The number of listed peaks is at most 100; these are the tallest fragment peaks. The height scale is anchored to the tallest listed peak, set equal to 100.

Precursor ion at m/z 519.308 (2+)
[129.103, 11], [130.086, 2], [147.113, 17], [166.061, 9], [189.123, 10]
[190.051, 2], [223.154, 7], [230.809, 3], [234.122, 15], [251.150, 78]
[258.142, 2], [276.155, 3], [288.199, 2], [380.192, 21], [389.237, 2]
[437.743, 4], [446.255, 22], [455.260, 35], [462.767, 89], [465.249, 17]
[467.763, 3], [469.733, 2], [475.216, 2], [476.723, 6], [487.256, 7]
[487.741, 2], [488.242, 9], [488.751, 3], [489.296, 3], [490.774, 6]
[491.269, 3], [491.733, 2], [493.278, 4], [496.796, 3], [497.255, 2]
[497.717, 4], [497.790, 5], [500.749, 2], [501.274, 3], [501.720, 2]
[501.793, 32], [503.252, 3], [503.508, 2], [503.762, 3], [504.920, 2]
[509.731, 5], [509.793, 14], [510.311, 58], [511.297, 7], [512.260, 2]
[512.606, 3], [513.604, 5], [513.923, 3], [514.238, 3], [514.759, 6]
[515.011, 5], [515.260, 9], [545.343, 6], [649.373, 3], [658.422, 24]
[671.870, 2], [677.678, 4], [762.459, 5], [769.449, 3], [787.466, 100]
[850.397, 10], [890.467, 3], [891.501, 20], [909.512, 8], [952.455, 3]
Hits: {"LHEIRIEK": "firm"}
Mods: none; Calculated monoisotopic mass: 1036.6029 Da; Bond coverage: 7 of 7; Measured neutral mass: 1036.601 Da; Order not shown by the fragments: none
Marked peaks: 129.103 = y1-H2O, 130.086 = y1-NH3, 147.113 = y1, 223.154 = a2, 251.150 = b2, 258.142 = y2-H2O, 276.155 = y2, 380.192 = b3, 389.237 = y3, 437.743 = b7-NH3²⁺, 446.255 = b7²⁺, 462.767 = y7²⁺, 493.278 = b4, 545.343 = y4, 649.373 = b5, 658.422 = y5, 762.459 = b6, 769.449 = y6-H2O, 787.466 = y6, 891.501 = b7

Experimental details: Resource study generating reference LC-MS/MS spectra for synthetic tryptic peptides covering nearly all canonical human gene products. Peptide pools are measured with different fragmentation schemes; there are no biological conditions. Recorded for this sample: run type: standard. Fragmentation: HCD. Source: synthetic peptides.